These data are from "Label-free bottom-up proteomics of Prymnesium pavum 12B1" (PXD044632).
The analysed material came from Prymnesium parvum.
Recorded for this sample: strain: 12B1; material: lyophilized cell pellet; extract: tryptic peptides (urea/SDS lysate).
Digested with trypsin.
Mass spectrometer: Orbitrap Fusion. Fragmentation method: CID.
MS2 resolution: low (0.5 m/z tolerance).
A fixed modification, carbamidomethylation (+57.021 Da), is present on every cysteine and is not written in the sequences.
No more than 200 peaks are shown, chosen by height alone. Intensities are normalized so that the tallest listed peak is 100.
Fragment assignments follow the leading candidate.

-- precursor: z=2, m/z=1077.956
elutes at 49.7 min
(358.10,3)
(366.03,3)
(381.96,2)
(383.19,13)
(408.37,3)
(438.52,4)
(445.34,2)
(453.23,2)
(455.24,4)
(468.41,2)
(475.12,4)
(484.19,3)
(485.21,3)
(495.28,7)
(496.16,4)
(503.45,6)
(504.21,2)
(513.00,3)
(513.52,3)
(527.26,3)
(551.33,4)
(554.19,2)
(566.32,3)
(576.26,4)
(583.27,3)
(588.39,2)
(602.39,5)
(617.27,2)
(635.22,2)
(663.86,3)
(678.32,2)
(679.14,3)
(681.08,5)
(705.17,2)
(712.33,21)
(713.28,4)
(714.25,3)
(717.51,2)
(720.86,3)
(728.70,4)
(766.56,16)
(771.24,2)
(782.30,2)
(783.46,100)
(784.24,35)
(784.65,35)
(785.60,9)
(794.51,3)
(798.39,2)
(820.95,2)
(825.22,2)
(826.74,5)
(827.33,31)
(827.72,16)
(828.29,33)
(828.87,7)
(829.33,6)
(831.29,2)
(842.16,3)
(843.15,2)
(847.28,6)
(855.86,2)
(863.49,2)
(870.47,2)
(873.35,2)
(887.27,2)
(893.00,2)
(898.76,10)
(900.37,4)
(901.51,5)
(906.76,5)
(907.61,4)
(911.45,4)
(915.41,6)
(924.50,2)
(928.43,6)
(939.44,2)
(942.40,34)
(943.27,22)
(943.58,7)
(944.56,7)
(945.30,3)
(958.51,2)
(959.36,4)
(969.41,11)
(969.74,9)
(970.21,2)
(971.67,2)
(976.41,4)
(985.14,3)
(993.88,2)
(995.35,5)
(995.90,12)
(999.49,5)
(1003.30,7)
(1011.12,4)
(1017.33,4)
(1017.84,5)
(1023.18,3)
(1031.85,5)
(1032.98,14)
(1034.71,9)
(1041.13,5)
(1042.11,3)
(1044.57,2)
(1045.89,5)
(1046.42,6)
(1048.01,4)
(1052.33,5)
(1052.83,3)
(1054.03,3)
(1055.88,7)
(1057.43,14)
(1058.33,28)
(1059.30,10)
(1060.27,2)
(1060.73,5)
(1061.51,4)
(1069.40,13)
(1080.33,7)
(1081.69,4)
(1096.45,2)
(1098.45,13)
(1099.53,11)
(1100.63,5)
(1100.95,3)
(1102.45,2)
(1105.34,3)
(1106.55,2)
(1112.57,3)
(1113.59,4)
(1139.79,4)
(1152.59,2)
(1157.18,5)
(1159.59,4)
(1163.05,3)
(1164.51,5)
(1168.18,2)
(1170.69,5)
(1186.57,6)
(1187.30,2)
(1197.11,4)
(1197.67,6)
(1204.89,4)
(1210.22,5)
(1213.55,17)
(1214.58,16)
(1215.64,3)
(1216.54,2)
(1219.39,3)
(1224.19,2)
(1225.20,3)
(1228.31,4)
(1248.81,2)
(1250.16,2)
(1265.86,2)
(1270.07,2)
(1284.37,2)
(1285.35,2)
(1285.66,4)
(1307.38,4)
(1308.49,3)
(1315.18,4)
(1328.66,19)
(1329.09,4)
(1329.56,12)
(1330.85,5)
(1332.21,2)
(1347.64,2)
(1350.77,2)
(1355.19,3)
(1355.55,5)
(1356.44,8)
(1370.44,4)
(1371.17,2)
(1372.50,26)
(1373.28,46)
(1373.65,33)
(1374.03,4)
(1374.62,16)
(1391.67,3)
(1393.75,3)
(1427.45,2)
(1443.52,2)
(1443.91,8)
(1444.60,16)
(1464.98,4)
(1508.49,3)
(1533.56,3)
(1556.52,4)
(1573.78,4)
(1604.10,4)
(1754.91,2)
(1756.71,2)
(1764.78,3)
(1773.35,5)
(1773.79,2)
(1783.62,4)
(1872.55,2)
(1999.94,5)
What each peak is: 445.34 = y4, 783.46 = y8, 969.41 = y10 +AD, 1098.45 = y11 +E, 1213.55 = y12 +D, 1328.66 = y13 +D, 383.19 = b3 +[Gln->pyro-Glu]-QRD, 583.27 = b5 +EA, 712.33 = b6 +E, 827.33 = b7 +D, 942.40 = b8 +D, 1057.43 = b9 +D, 1372.50 = b12 +EAD, 1443.52 = b13 +A, 495.28 = b4-NH3, 566.32 = b5-NH3, 1355.55 = b12-NH3, 1764.78 = b17-NH3, 484.19 = a4, 713.28 = b6 iso1, 943.27 = b8 iso1, 1099.53 = y11 iso1
Candidates, best first:
1. [Gln->pyro-Glu]-QRDEAEDDDEADAPVAAAQR | almost certain, 99%
Mods: cyclisation to pyroglutamate on the N-terminus
Monoisotopic mass: 2153.9097 Da
Intensity explained: 28%
Neutral mass: 2153.897 Da
Order taken from the database: Q1-D3, E4-A5, A11-D12, P14-A16, A17-R20